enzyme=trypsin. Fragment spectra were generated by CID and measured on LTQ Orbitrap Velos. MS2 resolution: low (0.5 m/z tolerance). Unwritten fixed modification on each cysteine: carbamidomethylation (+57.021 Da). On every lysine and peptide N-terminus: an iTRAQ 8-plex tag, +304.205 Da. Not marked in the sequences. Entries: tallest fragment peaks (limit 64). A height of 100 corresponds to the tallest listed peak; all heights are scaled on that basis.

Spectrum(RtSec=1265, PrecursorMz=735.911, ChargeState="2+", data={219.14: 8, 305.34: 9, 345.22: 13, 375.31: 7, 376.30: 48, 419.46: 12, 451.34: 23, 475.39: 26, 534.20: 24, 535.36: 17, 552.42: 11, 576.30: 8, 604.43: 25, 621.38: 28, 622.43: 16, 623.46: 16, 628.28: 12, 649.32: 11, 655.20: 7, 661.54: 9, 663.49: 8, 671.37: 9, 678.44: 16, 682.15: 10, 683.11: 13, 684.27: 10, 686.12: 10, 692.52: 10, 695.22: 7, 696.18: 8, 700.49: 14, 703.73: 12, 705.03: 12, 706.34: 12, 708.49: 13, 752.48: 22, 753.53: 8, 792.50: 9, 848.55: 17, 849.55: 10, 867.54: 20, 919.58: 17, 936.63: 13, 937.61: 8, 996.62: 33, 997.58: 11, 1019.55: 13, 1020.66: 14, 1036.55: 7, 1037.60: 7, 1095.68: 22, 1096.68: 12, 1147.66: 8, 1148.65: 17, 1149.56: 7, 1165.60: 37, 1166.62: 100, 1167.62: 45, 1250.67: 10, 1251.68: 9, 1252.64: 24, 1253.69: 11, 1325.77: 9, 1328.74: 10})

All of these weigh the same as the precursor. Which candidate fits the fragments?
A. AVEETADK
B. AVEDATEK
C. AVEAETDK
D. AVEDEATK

D fits best. Per candidate, the matched b and y ions number 8 for A, 9 for B, 8 for C and 13 for D.

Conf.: 0.90
Fragment annotation: 451.34 -> y1, 552.42 -> y2, 623.46 -> y3, 752.48 -> y4, 867.54 -> y5, 996.62 -> y6, 1095.68 -> y7, 376.30 -> b1, 475.39 -> b2, 604.43 -> b3, 848.55 -> b5, 919.58 -> b6, 1020.66 -> b7, 753.53 -> y4 iso1, 997.58 -> y6 iso1, 1096.68 -> y7 iso1